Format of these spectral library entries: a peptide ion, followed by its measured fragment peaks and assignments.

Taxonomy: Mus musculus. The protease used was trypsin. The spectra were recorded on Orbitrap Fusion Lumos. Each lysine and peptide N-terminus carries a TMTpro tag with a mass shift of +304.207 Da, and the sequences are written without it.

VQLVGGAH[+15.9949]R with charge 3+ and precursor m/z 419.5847
110.071 22 immonium H
112.087 3 immonium R-17
115.086 3
120.081 6
136.050 8
136.076 3
141.066 2
155.585 2
158.092 10 y1-17
169.949 4
175.111 2
175.119 30 y1
185.165 3
187.960 9
188.647 7
189.955 4
201.098 14
207.087 2
207.643 3
213.087 2
221.640 3
228.214 15
228.929 3
230.170 7
232.177 2
235.118 3
243.109 2
246.939 3
247.927 15
248.194 4
250.129 2
263.936 4
265.938 14
266.675 4
276.109 3
281.946 2
293.136 10
295.151 3
303.198 2
304.230 3
305.214 32 cleaved tag
310.162 4 y2-18
312.850 2
321.131 8
322.241 3
323.225 6
328.173 3 y2
333.745 2
337.202 3
341.913 5
341.948 2
346.207 12
348.257 10
362.237 2
369.225 2
376.262 2
376.288 14 a1
378.165 2
388.289 2
389.735 2
391.263 3
391.306 4
399.209 3 y3
403.279 2
404.283 71 b1
414.279 3
417.221 8
421.310 16
424.289 3
433.271 2
442.274 5
451.320 5
452.283 2
456.232 7 y4
462.835 2
478.216 4
495.242 9
504.346 8 a2
513.253 80 y5
516.288 2
531.339 3
532.342 100 b2
534.320 3
535.282 2
537.286 2
546.357 2
548.373 2
579.341 2
594.310 4
600.403 4
612.322 23 y6
615.388 2
617.431 7 a3
628.401 5 b3-17
644.430 2
645.426 35 b3
682.350 2
725.406 6 y7
837.472 15
1197.046 2
Confidence: fairly high, 90%

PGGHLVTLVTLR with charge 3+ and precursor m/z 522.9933
110.071 57 immonium H
120.081 2
155.081 1
158.092 3 y1-17
167.092 2
175.119 13 y1
185.164 4 int. LV-28
187.144 5 int. TL-28
201.123 2 int. VT
213.160 2 int. LV
215.139 6 int. TL
223.155 2 int. HL-28
230.170 3
233.180 1
251.150 2 int. HL
271.176 4 y2-17
283.164 1
288.203 3 y2
296.197 5
304.185 1
305.214 7 cleaved tag
312.690 1
321.209 2
323.225 3
326.687 2
348.257 1
372.224 4 y3-17
376.251 4
388.288 1
389.251 5 y3
397.244 2
415.255 1 int. TLVT
418.298 2
451.319 4
459.288 8 b2
471.292 2 y4-17
476.315 2
488.317 15 y4
495.289 3
510.329 1
515.309 1
516.310 74 b3
533.361 1
601.402 13 y5
609.384 1
625.374 63 a4
651.434 2
653.368 100 b4
658.424 4
684.439 1 y6-18
702.450 42 y6
738.457 6 a5
748.441 1 b5-18
757.494 2
766.453 16 b5
783.509 2 y7-18
801.518 41 y7
837.524 2 a6
865.521 4 b6
914.600 15 y8
948.558 7 b7-18
964.537 1
1051.657 1 y9
1109.685 1
1165.704 2 y11
1263.760 2
1410.846 1
Confidence: high, 99%